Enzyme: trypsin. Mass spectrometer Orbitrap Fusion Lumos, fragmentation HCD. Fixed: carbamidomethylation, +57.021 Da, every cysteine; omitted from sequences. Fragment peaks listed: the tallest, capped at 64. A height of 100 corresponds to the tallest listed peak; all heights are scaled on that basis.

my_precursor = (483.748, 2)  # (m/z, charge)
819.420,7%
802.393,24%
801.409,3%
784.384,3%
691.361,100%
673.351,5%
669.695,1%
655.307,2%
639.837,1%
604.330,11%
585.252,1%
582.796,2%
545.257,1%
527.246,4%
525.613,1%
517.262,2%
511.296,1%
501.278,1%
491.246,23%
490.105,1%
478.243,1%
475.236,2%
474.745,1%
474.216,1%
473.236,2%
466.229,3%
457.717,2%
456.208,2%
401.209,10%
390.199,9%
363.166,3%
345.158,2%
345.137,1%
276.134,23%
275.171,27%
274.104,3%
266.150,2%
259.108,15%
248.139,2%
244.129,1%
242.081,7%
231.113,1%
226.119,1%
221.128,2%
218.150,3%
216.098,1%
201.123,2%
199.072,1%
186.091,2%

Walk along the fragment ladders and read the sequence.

The neutral mass calculated from the precursor m/z 483.748 and charge 2+ is 965.481 Da.

The y series goes from the C-terminus, and its starting value is water plus a proton (19.018):
y2 218.150: +199.132 = perhaps A + K (order unknown)
y3 275.171: +57.021 = G
y4 390.199: +115.028 = D
y5 491.246: +101.047 = T
y6 604.330: +113.084 = L/I
y7 691.361: +87.031 = S
y8 819.420: +128.059 = Q
Spacing between the final y ion and MH+: 147.07 = F

b series, reading in from the N-terminus, initial value a proton (1.007):
b2 276.134: +275.127 = perhaps F + Q, or K + M(+15.99) (order unknown)
b3 363.166: +87.032 = S

These singly charged ions give only part of the sequence: FQSLTDG[199.132 Da]. L stands for leucine or isoleucine, which have the same mass.

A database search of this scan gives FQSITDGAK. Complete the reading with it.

AK accounts for the 199.132 gap (calc. 199.132).
Calculated mass 965.482 Da; observed 965.481 Da.

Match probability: 99%
Annotation:
- y2-NH3, 201.12
- int QS, 216.10
- y2, 218.15
- a2, 248.14
- b2-NH3, 259.11
- int TDG, 274.10
- y3, 275.17
- b2, 276.13
- b3-H2O, 345.16
- b3, 363.17
- y4, 390.20
- y8-H2O²⁺, 401.21
- y5-H2O, 473.24
- y5-NH3, 474.22
- prec-H2O²⁺, 474.75
- prec-NH3²⁺, 475.24
- y5, 491.25
- y6, 604.33
- y7-H2O, 673.35
- y7, 691.36
- y8-H2O, 801.41
- y8-NH3, 802.39
- y8, 819.42